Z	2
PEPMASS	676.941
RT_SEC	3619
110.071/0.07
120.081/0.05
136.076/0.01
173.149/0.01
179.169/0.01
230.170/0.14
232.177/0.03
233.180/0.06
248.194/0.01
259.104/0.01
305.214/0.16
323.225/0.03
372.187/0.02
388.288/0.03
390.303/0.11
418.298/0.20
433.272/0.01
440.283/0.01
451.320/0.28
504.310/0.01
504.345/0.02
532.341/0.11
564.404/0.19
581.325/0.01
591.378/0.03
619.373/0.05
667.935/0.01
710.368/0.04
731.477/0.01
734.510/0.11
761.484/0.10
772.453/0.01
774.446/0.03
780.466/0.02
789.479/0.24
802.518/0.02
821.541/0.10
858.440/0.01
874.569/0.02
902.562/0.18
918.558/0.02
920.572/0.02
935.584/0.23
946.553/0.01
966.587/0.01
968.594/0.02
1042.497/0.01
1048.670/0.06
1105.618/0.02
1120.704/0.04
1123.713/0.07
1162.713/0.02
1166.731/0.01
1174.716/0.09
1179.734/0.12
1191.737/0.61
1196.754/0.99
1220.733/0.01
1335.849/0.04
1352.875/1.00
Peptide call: (tmtpro)-NVTVALK(tmtpro) (unlikely); else AK(tmtpro)DVAIK(tmtpro) (unlikely)
The evidence is split between these peptides.
Neutral mass: 1351.867 Da
Ions assigned (top candidate):
* 305.214 = cleaved tag
* 451.320 = y1
* 564.404 = y2
* 591.378 = a3
* 619.373 = b3
* 667.935 = parent-H2O^2
* 734.510 = y4
* 761.484 = a5
* 772.453 = b5-NH3
* 789.479 = b5
* 874.569 = a6
* 902.562 = b6
* 1352.875 = parent

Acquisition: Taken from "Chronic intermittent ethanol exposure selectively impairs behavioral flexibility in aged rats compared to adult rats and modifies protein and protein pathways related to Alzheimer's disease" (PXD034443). This sample is of Rattus norvegicus origin. Enzyme used for proteolysis: trypsin. Instrument of acquisition: Q Exactive HF.